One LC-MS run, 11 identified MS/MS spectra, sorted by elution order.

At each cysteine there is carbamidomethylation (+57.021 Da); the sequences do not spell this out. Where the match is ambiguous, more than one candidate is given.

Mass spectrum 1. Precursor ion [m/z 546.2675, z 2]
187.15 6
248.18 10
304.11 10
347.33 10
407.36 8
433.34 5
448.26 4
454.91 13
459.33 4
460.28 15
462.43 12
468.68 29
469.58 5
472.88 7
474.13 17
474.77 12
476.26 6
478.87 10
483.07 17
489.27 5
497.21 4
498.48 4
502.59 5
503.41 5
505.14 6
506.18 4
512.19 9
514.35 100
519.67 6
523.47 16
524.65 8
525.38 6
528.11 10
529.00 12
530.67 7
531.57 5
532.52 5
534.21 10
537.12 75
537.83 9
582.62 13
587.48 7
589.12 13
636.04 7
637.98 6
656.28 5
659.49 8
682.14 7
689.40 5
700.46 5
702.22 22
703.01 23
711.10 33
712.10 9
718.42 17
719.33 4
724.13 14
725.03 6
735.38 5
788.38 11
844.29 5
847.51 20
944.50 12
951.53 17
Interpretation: M(ox)PEEELVTK (confidence 0.99)
PTMs: oxidation on M1; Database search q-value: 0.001; Source protein: Acetate kinase (ackA, A6QHP5); Residues: 22-30; Protein's organism: Staphylococcus aureus
Fragment ions:
- y2, 248.18
- y3, 347.33
- y4, 460.28
- y8++, 472.88
- parent-H2O++, 537.12
- y6-H2O, 700.46
- y6, 718.42
- y6 iso1, 719.33
- b7, 844.29
- y7, 847.51
- y8, 944.50

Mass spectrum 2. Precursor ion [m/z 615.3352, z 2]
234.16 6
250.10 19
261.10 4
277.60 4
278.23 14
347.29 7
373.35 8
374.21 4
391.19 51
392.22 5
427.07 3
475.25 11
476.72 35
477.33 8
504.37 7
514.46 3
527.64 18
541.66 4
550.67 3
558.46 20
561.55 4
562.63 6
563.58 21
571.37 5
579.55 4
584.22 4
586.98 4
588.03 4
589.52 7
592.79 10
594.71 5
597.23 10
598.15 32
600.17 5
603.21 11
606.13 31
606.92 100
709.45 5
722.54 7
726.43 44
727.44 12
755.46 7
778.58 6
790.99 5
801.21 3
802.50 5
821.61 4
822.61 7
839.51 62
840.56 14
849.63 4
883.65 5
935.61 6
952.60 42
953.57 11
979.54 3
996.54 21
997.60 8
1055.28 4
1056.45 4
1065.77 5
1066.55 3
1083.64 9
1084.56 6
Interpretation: NYLLNHQISK (confidence 0.99)
PTMs: none; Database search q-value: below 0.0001; Source protein: Capsular polysaccharide biosynthesis protein glycosyltransferase CapL (capL, A0A0H3K5N3); Residues: 180-189; Protein's organism: Staphylococcus aureus
Fragment ions:
- y2, 234.16
- a2, 250.10
- b2-NH3, 261.10
- b2, 278.23
- y3, 347.29
- b3-H2O, 373.35
- b3, 391.19
- b3 iso1, 392.22
- y4, 475.25
- y8++, 476.72
- b4, 504.37
- y9++, 558.46
- parent-H2O++, 606.13
- y6-NH3, 709.45
- y6, 726.43
- y6 iso1, 727.44
- b6, 755.46
- y7, 839.51
- y7 iso1, 840.56
- y8-NH3, 935.61
- y8, 952.60
- y8 iso1, 953.57
- b8-NH3, 979.54
- b8, 996.54
- b8 iso1, 997.60
- b9, 1083.64
- b9 iso1, 1084.56

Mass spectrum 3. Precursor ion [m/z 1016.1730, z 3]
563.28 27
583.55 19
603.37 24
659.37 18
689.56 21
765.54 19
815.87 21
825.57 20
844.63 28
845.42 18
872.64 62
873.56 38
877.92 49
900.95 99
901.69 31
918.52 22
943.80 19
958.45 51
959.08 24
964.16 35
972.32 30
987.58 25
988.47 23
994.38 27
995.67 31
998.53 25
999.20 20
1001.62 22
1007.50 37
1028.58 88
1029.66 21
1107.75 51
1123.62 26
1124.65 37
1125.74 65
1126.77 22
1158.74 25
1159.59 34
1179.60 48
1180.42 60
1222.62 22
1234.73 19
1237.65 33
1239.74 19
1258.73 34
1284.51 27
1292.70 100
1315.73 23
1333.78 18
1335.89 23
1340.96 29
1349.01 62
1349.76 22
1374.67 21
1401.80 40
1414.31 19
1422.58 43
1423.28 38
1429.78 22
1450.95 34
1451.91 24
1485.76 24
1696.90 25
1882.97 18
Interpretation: NSVDYVRPSESYISVQGHPQNPQIFGK (confidence 0.90)
PTMs: none; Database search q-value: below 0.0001; Source protein: Uncharacterized protein (NWMN_0024, A0A0H3K660); Residues: 161-187; Protein's organism: Staphylococcus aureus
Fragment ions:
- y10++, 583.55
- y6, 689.56
- y15++, 825.57
- y23+++, 877.92
- y9, 1028.58
- y9 iso1, 1029.66
- b21++, 1179.60
- y11, 1222.62
- y22++ or b11, 1234.73
- b24++, 1349.01
- b25++, 1422.58
- y25++, 1423.28
- b26++, 1450.95
- b15, 1696.90
- y17-NH3, 1882.97

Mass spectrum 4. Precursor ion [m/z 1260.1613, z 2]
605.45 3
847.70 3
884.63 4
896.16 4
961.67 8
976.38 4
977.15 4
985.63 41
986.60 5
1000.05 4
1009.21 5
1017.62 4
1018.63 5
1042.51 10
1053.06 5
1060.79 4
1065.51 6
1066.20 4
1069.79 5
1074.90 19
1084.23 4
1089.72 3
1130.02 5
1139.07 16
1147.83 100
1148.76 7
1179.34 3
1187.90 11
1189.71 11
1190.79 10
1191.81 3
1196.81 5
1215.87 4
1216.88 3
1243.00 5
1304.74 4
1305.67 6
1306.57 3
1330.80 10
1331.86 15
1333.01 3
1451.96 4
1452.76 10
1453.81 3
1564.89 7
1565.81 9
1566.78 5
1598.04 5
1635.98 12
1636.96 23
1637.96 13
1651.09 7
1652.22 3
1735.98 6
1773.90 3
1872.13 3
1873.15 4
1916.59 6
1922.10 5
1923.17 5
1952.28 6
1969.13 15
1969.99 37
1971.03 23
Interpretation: LLPNIPHVAIFDTAFHQTMPEK (confidence 0.90)
PTMs: none; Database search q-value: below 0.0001; Source protein: Acetate kinase (ackA, A6QHP5); Residues: 136-157; Protein's organism: Staphylococcus aureus
Fragment ions:
- y5, 605.45
- b8, 884.63
- y8, 1017.62
- a11, 1187.90
- y10, 1189.71
- y10 iso1, 1190.79
- b11, 1215.87
- b11 iso1, 1216.88
- y11, 1304.74
- b12, 1330.80
- y13, 1564.89
- y14, 1635.98
- y16, 1872.13
- y16 iso1, 1873.15
- y17, 1969.13

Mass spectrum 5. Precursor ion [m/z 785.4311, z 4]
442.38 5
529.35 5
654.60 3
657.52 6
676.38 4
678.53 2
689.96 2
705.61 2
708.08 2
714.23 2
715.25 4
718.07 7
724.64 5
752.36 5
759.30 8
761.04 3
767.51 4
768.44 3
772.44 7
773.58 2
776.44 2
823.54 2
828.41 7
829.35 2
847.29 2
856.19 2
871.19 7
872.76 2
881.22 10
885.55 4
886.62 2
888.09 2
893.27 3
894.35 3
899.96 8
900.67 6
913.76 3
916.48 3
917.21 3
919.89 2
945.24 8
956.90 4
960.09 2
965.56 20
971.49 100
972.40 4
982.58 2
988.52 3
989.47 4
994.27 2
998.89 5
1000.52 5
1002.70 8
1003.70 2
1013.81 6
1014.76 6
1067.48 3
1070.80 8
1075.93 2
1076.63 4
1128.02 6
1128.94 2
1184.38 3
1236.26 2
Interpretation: VKPGLYDKIEGIDQLDKIIDIDQSPIGR (confidence 0.99)
PTMs: none; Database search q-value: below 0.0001; Source protein: UvrABC system protein A (uvrA, P63382); Residues: 666-693; Protein's organism: Staphylococcus aureus
Fragment ions:
- y4, 442.38
- y5, 529.35
- y7, 772.44
- y15++, 856.19
- y8, 885.55
- y8 iso1, 886.62
- y26-H2O+++ or y26-NH3+++, 965.56
- y26+++, 971.49
- y9, 1000.52
- b9, 1014.76

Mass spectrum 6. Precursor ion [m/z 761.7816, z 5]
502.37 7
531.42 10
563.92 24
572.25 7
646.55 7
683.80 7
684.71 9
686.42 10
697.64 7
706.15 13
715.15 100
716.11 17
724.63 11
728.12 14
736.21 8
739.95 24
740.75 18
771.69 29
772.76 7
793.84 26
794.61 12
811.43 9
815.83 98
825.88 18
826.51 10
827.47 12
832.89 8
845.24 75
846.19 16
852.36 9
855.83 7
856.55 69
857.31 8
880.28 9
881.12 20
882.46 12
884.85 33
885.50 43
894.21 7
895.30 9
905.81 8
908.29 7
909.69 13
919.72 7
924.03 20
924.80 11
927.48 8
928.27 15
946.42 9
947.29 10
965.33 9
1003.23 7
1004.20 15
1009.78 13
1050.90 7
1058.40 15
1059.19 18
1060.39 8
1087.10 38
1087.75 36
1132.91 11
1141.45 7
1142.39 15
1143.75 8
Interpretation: LGVNYSYDDATLLKDADYVFLGTKPHDFDALATR (confidence 0.90)
PTMs: none; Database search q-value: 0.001; Source protein: Pyrroline-5-carboxylate reductase (proC, Q99TZ0); Residues: 48-81; Protein's organism: Staphylococcus aureus
Fragment ions:
- y5, 531.42
- y6, 646.55
- y12++, 686.42
- y13++, 715.15
- y15++, 845.24
- b8-NH3, 895.30
- y8, 908.29
- b17++, 928.27
- y26+++, 965.33
- b18++, 1009.78
- b19++, 1059.19
- y29+++, 1087.10
- b20++, 1132.91
- y30+++, 1141.45
- y10, 1142.39

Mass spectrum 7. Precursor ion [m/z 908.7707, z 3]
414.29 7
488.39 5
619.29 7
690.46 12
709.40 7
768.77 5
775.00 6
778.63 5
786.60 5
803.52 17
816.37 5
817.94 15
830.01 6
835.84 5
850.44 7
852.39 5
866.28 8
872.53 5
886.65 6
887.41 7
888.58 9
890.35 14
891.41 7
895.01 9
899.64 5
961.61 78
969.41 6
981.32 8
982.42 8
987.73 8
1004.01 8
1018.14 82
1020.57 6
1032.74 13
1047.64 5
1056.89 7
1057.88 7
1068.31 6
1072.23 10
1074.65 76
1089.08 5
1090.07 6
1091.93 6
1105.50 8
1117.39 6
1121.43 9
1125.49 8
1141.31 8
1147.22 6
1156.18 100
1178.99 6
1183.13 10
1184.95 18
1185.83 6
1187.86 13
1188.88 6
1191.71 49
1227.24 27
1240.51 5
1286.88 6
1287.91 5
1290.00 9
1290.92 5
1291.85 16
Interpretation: AAEAAYLLDEEMSEIKDEIQEAQK (confidence 0.99)
PTMs: none; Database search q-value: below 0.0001; Source protein: GTP diphosphokinase (NWMN_0876, A0A0H3KBW0); Residues: 175-198; Protein's organism: Staphylococcus aureus
Fragment ions:
- b5, 414.29
- b7, 690.46
- y12++, 709.40
- y13++, 775.00
- b8, 803.52
- y15-H2O++, 895.01
- y16++, 961.61
- y17++, 1018.14
- b10, 1047.64
- y18++, 1074.65
- b20++, 1125.49
- y19++, 1156.18
- y20++, 1191.71
- y21++, 1227.24
- b23++, 1290.00
- y22++, 1291.85

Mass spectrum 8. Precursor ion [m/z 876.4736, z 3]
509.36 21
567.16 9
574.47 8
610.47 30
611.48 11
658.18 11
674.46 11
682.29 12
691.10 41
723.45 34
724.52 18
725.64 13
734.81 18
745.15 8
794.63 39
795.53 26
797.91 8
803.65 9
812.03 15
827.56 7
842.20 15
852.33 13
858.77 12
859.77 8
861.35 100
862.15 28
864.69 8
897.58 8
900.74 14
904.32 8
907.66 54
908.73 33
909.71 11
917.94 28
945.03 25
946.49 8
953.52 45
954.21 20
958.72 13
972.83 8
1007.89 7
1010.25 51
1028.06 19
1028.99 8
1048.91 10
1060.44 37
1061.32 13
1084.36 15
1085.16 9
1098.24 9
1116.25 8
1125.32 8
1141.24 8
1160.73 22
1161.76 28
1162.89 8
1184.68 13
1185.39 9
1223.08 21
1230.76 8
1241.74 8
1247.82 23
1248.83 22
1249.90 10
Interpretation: IAYLLDEKDVSPYNVLAITFTNK (confidence 0.99)
PTMs: none; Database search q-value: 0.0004; Source protein: ATP-dependent DNA helicase PcrA (pcrA, P64318); Residues: 41-63; Protein's organism: Staphylococcus aureus
Fragment ions:
- y4, 509.36
- b5, 574.47
- y5, 610.47
- y5 iso1, 611.48
- y12++, 691.10
- y6, 723.45
- y6 iso1, 724.52
- y13++, 734.81
- y7, 794.63
- y7 iso1, 795.53
- b15++, 861.35
- y8, 907.66
- y8 iso1, 908.73
- b16++, 917.94
- b8, 946.49
- b19++, 1060.44
- y19++, 1084.36
- b10, 1160.73
- b11, 1247.82
- b11 iso1, 1248.83

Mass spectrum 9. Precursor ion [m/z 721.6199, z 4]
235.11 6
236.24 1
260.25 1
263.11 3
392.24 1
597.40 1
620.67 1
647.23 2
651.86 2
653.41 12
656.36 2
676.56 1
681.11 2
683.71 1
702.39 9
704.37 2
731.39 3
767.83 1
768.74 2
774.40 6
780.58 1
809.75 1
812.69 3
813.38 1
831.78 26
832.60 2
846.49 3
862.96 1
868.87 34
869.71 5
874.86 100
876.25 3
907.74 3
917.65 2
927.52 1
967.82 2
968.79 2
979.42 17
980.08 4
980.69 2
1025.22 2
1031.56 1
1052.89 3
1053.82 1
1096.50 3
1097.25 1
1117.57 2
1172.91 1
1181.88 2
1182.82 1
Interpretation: YVEGDESFPIESGIKDITDAIKSEIK (confidence 0.99)
PTMs: none; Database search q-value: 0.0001; Source protein: Diaminopimelate decarboxylase (lysA, A0A0H3KCP4); Residues: 242-267; Protein's organism: Staphylococcus aureus
Fragment ions:
- a2, 235.11
- b2, 263.11
- y18+++, 653.41
- y19+++, 702.39
- y20+++, 731.39
- y21+++, 774.40
- y22+++, 812.69
- y23+++, 831.78
- y24-H2O+++ or y24-NH3+++, 868.87
- y24+++ or b16-H2O++, 874.86
- y18++, 979.42
- y19++, 1052.89
- y20++, 1096.50

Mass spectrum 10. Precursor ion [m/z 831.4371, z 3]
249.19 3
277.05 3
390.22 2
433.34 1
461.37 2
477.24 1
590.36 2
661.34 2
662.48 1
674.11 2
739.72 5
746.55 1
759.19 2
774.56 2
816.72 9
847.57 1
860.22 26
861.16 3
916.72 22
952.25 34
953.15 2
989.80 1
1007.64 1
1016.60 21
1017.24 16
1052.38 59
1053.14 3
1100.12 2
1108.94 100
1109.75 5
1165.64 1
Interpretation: YIIAEALSDAVAEALDWDKASIK (confidence 0.90)
PTMs: none; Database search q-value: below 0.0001; Source protein: Isoleucine--tRNA ligase (ileS, A6QG93); Residues: 261-283; Protein's organism: Staphylococcus aureus
Fragment ions:
- a2, 249.19
- b2, 277.05
- b3, 390.22
- b5, 590.36
- y21+++, 739.72
- y14++, 759.19
- y15++, 816.72
- y16++, 860.22
- y17++ or b17++, 916.72
- y18++, 952.25
- y19++, 1016.60
- y20++, 1052.38
- y21++, 1108.94

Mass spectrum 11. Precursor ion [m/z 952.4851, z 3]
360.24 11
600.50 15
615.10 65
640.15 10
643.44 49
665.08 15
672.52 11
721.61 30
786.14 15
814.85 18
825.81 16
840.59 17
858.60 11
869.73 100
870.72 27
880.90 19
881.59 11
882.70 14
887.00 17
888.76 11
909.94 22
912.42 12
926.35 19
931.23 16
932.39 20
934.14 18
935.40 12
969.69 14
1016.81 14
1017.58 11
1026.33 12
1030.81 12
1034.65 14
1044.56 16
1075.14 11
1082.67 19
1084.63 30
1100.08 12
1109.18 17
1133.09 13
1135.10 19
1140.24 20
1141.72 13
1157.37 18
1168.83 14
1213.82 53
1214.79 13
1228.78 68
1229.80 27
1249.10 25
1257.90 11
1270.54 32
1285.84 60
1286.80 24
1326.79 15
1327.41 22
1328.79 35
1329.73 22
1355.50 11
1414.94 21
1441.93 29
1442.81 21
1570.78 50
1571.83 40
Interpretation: NPDISIAELMEDIEGPDFPTAGLILGK (confidence 0.90)
PTMs: none; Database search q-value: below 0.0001
Fragment ions:
- y6, 600.50
- y12++, 615.10
- y13++, 643.44
- b13++, 721.61
- b14++, 786.14
- b15++, 814.85
- b8, 840.59
- y9, 869.73
- y9 iso1, 870.72
- y10, 1016.81
- b10, 1084.63
- b22++, 1157.37
- b11 or b23++, 1213.82
- y12, 1228.78
- y12 iso1, 1229.80
- b24++, 1270.54
- y13, 1285.84
- y13 iso1, 1286.80
- b25++, 1326.79
- b12, 1328.79
- b12 iso1, 1329.73
- b26++, 1355.50
- y14, 1414.94
- b13, 1441.93
- b13 iso1, 1442.81
- b14, 1570.78
- b14 iso1, 1571.83

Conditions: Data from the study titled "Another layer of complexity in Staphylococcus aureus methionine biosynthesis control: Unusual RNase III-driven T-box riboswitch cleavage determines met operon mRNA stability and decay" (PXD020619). The biological source of the sample is Staphylococcus aureus subsp. aureus str. Newman. Conditions of this sample: strain: Newman; material: cells; medium: chemically defined medium without methionine; treatment: methionine addition after methionine deprivation; dose: 10 mM methionine; time: 240 min after methionine addition; method: Orbitrap Elite, label-free. Protease used: trypsin. Fragmented using CID. Fragment m/z values are accurate only to about 0.5.